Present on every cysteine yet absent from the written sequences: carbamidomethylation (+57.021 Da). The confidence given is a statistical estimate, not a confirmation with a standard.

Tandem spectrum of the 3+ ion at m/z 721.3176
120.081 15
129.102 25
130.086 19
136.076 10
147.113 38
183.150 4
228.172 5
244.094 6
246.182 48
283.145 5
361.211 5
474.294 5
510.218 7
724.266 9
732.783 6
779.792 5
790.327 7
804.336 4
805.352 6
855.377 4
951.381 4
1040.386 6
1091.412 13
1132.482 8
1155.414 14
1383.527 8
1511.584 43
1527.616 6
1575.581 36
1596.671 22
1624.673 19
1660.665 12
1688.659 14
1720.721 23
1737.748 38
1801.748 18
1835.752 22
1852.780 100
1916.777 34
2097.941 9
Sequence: DQM(ox)QQQLNDYEQLLDVK + a calcium ion in place of two protons (+37.947 Da) (site open), probability 40%
Measured neutral mass: 2160.931 Da
Annotation: 1852.780 -> b15-CH4SO | 246.182 -> y2 | 1511.584 -> b12-CH4SO | 147.113 -> y1 | 1737.748 -> b14-CH4SO | 1575.581 -> b12 | 1916.777 -> b15 | 129.102 -> y1-H2O | 1624.673 -> b13-CH4SO | 130.086 -> y1-NH3 | 1801.748 -> b14 | 1155.414 -> b9 | 1688.659 -> b13 | 1091.412 -> b9-CH4SO | 1660.665 -> a13 | 136.076 -> Y immonium | 1383.527 -> b11-CH4SO | 1040.386 -> b8 | 474.294 -> y4 | 228.172 -> y2-H2O | 361.211 -> y3

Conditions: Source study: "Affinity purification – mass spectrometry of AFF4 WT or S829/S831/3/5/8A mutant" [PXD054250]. Organism(s): Homo sapiens. Sample conditions: strain: HEK293T; material: cells; treatment: insulin; dose: 100 nM; time: 30 min; extract: anti-FLAG immunoprecipitation. Proteolysis: trypsin. The instrument was Orbitrap Fusion Lumos. The software merged each recognised isotope cluster into one peak at charge 1.